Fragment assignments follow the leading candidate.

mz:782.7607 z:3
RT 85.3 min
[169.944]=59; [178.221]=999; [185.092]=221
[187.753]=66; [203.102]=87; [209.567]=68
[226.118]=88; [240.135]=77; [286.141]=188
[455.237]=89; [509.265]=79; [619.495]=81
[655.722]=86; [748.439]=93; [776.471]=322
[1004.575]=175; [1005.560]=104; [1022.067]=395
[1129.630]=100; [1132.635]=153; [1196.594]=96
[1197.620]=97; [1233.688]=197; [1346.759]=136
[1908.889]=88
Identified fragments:
776.471 → y6+
1004.575 → y8+
1132.635 → y9+
1233.688 → y10+
1346.759 → y11+
1022.067 → y16++
203.102 → b2+
185.092 → b2-H2O+
286.141 → b3-H2O+
1197.620 → b10-NH3+
226.118 → internal-PQ
Hits:
  TTTPQQTK(+114.04)ITQDIFQQLLK	highly likely
Modified residues: a diglycine remnant of ubiquitin on K8
Monoisotopic mass: 2345.2591 Da
Precursor mass error: +0.5 ppm
Share of listed intensity explained: 50%
Bond coverage: 7 of 18
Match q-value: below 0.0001
Source protein: Methionine--tRNA ligase, cytoplasmic (MARS1, P56192)
Protein positions: 357-375

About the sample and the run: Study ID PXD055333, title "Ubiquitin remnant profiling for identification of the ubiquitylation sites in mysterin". Taxon: Homo sapiens. Sample details: strain: HEK293T; material: cells; genotype: mysterin wild type overexpression; extract: K-ε-GG ubiquitin remnant peptide enrichment. The digestion used trypsin. Instrument used: Orbitrap Fusion Lumos. Fragmentation used: HCD.